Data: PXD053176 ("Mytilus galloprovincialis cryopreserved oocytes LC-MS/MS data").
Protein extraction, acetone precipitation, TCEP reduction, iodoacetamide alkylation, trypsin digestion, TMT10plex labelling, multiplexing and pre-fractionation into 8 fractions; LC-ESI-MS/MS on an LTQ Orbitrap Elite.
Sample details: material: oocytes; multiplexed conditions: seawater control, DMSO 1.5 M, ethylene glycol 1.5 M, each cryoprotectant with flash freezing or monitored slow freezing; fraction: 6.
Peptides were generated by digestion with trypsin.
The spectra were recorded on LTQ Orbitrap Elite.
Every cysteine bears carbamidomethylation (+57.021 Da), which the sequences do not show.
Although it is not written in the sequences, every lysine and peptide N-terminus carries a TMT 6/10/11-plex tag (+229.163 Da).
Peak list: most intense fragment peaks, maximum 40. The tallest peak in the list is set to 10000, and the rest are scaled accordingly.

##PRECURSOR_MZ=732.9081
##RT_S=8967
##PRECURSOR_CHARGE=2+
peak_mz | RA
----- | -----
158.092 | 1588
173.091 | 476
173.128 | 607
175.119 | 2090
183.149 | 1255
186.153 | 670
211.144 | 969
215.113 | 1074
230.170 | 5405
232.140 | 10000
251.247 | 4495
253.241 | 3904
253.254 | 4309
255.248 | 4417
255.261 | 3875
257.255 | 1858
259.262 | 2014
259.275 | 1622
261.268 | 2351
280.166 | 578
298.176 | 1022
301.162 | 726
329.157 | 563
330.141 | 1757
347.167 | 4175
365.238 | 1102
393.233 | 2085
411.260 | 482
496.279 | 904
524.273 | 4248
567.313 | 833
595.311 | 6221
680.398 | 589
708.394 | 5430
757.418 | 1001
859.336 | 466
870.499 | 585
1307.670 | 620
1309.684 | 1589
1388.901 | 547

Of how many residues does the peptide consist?
11 residues long.

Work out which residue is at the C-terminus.
That is arginine (R).

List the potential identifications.
YMALPISIN[Deamidated]GR
Chance of being right: 99%

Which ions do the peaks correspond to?
y1-NH3 158.09; y1 175.12; internal LP-CO 183.15; internal LP 211.14; y2-NH3 215.11; cleaved tag 230.17; y2 232.14; internal PIS-H2O 280.17; internal PIS 298.18; y3-H2O 329.16; y3-NH3 330.14; y3 347.17; a1 365.24; b1 393.23; internal LPIS 411.26; a2 496.28; b2 524.27; a3 567.31; b3 595.31; a4 680.40; b4 708.39; y7 757.42; y8 870.50

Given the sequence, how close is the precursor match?
With a calculated m/z of 732.9077, the error comes to +0.5 ppm.

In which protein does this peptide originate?
Uncharacterized protein (MGAL_10B052182, A0A8B6CWM3), residues 611 to 621; the same sequence is also encoded elsewhere (other genes: 1).

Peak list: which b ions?
b1, b2, b3 and b4.